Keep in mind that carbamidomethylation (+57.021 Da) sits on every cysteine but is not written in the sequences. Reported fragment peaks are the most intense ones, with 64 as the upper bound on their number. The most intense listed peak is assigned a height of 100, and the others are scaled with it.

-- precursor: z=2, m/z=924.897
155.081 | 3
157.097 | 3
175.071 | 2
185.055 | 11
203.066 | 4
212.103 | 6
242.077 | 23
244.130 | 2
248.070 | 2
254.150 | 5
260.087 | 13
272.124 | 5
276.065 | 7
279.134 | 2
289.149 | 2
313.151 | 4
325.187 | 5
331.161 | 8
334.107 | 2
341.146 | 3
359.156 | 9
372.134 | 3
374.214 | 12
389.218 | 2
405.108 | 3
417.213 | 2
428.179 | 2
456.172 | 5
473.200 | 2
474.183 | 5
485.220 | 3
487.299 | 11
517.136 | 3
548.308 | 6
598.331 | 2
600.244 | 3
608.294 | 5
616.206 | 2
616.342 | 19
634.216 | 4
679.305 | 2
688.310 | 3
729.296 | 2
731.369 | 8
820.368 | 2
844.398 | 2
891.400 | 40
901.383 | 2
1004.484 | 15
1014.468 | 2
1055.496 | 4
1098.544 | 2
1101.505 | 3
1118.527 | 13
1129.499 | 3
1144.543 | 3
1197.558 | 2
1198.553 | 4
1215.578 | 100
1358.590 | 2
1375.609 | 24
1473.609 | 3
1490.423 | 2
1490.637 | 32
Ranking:
  DSGVDCPNICDELGRAA 99%
Elemental formula: C72H117N23O30S2; Explained intensity: 88%; Bonds covered: 12 of 16; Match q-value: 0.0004; Protein match: Glucosidase 2 subunit beta (CELE_ZK1307.8, G5EC87); Position in protein: 116-132; Species: Caenorhabditis elegans; Observed mass: 1847.779 Da
Labelled peaks:
374.21 → y(4)
487.30 → y(5)
616.34 → y(6)
731.37 → y(7)
891.40 → y(8)
1004.48 → y(9)
1118.53 → y(10)
1215.58 → y(11)
608.29 → y(11)^2+
1375.61 → y(12)
688.31 → y(12)^2+
1490.64 → y(13)
203.07 → b(2)
260.09 → b(3)
359.16 → b(4)
474.18 → b(5)
634.22 → b(6)
598.33 → y(6)-18
1101.51 → y(10)-17
1197.56 → y(11)-18
1198.55 → y(11)-17
1358.59 → y(12)-17
679.31 → y(12)-18^2+
1473.61 → y(13)-17
185.06 → b(2)-18
242.08 → b(3)-18
341.15 → b(4)-18
456.17 → b(5)-18
616.21 → b(6)-18
175.07 → a(2)
331.16 → a(4)
157.10 → int. GV
212.10 → int. PN
244.13 → int. SGV
248.07 → int. DC-28
272.12 → int. GVD
276.07 → int. DC
325.19 → int. PNI
372.13 → int. CPN
405.11 → int. CDE
485.22 → int. CPNI
600.24 → int. PNICD

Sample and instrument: Sample from Caenorhabditis elegans. Recorded for this sample: strain: syp-4::ha(ie29); gfp::cosa-1(meIs8); genotype: HA-tagged SYP-4, GFP-tagged COSA-1; material: meiotic nuclei from germline; time: young adult (48 hours after L1); medium: peptone-enriched nematode growth medium with E. coli OP50; treatment: bait: anti-HA antibody (SYP-4::HA); extract: anti-HA immunoprecipitation, in-gel digestion. Digestion enzyme: chymotrypsin.